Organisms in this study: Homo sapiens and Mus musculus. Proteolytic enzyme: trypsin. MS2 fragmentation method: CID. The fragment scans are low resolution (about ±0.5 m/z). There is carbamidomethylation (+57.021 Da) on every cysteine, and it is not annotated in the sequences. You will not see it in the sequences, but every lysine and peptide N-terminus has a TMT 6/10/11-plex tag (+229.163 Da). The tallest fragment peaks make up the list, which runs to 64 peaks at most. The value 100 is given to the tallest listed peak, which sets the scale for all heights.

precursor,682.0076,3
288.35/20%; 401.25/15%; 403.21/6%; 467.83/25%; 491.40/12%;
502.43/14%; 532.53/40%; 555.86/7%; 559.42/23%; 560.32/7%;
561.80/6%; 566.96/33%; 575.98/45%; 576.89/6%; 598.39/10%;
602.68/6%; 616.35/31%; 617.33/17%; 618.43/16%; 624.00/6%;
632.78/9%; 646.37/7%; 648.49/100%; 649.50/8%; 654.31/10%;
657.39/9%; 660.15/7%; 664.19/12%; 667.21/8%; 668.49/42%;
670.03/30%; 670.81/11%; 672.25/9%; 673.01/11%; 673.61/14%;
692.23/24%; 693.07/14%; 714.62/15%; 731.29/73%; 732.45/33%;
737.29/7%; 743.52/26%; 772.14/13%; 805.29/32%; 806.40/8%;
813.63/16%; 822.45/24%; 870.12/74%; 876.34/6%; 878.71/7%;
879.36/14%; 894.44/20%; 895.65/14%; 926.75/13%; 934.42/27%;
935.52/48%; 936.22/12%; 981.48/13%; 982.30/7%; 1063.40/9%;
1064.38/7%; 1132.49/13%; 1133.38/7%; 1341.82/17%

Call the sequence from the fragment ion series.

A precursor at m/z 682.0076 with charge 3+ means a neutral mass of 2043.001 Da.

y ions, from the C-terminus, starting at water plus a proton (19.018):
y2 288.35: +269.33 = tentatively L/I + R, order unknown
y3 401.25: +112.90 = L/I
y4 502.43: +101.18 = T
y5 559.42: +56.99 = G
y6 616.35: +56.93 = G
y7 731.29: +114.94 = D
y8 894.44: +163.15 = Y
y9 981.48: +87.04 = S
What is left from the last y ion to MH+: 1062.53 = an unresolved gap

b series (read from the N-terminus; start 1.007, a proton):
b ion 692.23: +691.22 = an unresolved gap
b ion 805.29: +113.06 = L/I
b ion 934.42: +129.13 = E
b ion 1063.40: +128.98 = E

These steps get as far as [691.22]LEESYDGGTL[269.33], leaving the gaps open. L = Leu or Ile.

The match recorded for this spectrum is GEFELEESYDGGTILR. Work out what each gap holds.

[+229.1629]-GEFE accounts for the 691.22 gap (calc. 691.338).
LR accounts for the 269.33 gap (calc. 269.185).
The whole peptide comes to 2043.000 Da, against 2043.001 measured.

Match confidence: confident
Annotation: [(288.35, "y2 +LR"), (401.25, "y3 +I"), (502.43, "y4 +T"), (559.42, "y5 +G"), (616.35, "y6 +G"), (731.29, "y7 +D"), (894.44, "y8 +Y"), (981.48, "y9 +S"), (491.40, "y9++"), (555.86, "y10++ +E"), (692.23, "b4"), (805.29, "b5 +L"), (403.21, "b5++"), (934.42, "b6 +E"), (467.83, "b6++"), (1063.40, "b7 +E"), (575.98, "b8++ +S"), (657.39, "b9++ +Y"), (743.52, "b11++ +DG"), (772.14, "b12++ +G"), (822.45, "b13++ +T"), (935.52, "b15++ +IL"), (598.39, "y6-H2O"), (876.34, "y8-H2O"), (1132.49, "b8-H2O"), (566.96, "b8-H2O++"), (648.49, "b9-H2O++"), (870.12, "b14-H2O++"), (879.36, "y15++ or b14++"), (560.32, "y5 isotope"), (617.33, "y6 isotope"), (693.07, "b4 isotope"), (732.45, "y7 isotope"), (806.40, "b5 isotope"), (982.30, "y9 isotope"), (1064.38, "b7 isotope"), (1133.38, "b8-H2O isotope")]